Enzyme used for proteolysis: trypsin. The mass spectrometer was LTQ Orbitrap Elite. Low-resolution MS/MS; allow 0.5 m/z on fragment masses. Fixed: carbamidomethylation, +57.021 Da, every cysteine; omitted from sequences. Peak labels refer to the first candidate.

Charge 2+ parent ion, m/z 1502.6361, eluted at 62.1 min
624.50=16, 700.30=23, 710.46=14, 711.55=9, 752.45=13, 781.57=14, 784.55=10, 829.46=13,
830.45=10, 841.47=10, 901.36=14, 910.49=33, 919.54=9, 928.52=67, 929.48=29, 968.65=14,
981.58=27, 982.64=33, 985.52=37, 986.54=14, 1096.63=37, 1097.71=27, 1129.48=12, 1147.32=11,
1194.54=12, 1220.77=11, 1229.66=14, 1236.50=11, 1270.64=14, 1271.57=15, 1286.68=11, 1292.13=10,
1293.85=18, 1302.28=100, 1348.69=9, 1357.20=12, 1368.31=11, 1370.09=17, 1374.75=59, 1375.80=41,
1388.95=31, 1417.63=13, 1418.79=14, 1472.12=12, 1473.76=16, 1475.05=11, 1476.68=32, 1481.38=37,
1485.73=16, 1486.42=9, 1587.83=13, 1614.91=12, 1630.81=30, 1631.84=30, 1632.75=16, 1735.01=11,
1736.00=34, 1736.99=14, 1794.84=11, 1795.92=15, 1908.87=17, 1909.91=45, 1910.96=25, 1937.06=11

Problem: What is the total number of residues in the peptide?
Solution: Length: 27 residues.

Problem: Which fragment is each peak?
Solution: y6 (710.46), y7 +A (781.57), y8 +E (910.49), y9 +A (981.58), y10 +D (1096.63), y12 +YD (1374.75), y13 +V (1473.76), y14 +N (1587.83), y15 +F (1735.01), b6 (700.30), b7 +E (829.46), b8 +V (928.52), b9 +G (985.52), b12 +PGM (1270.64), b13 +F (1417.63), b15 +NV (1630.81), b17 +YD (1908.87), y11-NH3 (1194.54), b8+i (929.48), b9+i (986.54), y10+i (1097.71), y12+i (1375.80), b13+i (1418.79), b15+i (1631.84)

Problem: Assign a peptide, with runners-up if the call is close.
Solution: TEGDHCEVGPGMFNVYDDAEASSLFEK
Certainty: confident